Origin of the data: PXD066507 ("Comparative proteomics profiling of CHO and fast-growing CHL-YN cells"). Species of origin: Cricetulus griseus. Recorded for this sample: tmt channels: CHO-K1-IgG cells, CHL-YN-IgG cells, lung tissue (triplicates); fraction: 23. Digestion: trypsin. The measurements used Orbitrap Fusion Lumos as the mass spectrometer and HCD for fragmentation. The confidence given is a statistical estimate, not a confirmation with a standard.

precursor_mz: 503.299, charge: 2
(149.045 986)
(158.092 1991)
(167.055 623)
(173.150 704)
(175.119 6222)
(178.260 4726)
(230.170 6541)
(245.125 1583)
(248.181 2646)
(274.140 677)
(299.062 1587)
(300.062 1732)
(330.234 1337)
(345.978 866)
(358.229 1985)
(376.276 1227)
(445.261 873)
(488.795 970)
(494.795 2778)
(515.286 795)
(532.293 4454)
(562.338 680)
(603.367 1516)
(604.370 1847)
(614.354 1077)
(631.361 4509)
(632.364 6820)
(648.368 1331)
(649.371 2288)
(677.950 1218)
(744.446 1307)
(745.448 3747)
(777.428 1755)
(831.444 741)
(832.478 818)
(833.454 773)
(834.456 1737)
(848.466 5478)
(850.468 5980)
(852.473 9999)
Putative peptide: (tmt)-QSSVLSR
ID confidence: high
Also possible: none in contention
PTMs: a TMT 6/10/11-plex tag on the N-terminus
Theoretical neutral mass: 1004.5817 Da
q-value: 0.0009
Protein match: Deoxynucleotidyltransferase terminal-interacting protein 2 (Dnttip2, G3IG95)
Protein positions: 51-57
Organism: Cricetulus griseus
Precursor neutral mass: 1004.583 Da
Residues the ladder does not order: none
Fragment matches: cleaved tag (230.170), y1+ (175.119), b4+ (631.361), b3+ (532.293), y1-NH3+ (158.092), b1+ (358.229), y2-NH3+ (245.125), a4+ (603.367), a1+ (330.234), y6+ (648.368), b5+ (744.446), b2+ (445.261), int. SSV (274.140)